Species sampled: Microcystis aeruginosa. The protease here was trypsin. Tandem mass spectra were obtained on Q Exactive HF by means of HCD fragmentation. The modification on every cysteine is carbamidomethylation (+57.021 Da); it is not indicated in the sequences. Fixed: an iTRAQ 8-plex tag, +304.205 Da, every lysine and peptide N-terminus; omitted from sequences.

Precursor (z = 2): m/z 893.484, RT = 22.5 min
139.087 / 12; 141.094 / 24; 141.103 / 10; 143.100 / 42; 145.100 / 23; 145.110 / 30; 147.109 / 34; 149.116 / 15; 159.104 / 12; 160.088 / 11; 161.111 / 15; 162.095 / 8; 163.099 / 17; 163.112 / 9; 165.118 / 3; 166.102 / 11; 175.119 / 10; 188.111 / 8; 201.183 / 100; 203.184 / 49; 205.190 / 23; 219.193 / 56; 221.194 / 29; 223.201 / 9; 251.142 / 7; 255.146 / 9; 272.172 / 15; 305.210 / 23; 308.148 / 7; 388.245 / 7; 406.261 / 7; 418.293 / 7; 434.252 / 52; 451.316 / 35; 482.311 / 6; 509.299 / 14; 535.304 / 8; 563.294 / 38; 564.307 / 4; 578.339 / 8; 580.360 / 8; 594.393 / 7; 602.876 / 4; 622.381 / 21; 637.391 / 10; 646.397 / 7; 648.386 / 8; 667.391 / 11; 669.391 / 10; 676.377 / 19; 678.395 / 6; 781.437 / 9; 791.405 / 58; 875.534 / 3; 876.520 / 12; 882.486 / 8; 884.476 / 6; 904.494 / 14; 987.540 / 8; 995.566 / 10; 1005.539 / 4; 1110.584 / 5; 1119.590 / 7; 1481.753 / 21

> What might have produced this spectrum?
EELDLTNSQ[Deamidated]K (very strong)

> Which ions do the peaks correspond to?
791.41 b4, 434.25 b1, 563.29 b2, 451.32 y1, 305.21 tag ion, 676.38 b3, 904.49 b5, 667.39 y3, 995.57 y6, 781.44 y4, 535.30 a2, 882.49 y5, 580.36 y2, 648.39 a3, 987.54 b6-H2O, 406.26 a1, 1119.59 b7, 884.48 precursor-H2O²⁺, 1110.58 y7, 1005.54 b6

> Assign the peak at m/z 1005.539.
Ion: b6. m/z: 1005.539. Corresponds to the first 6 residues (EELDLT), charge 1+.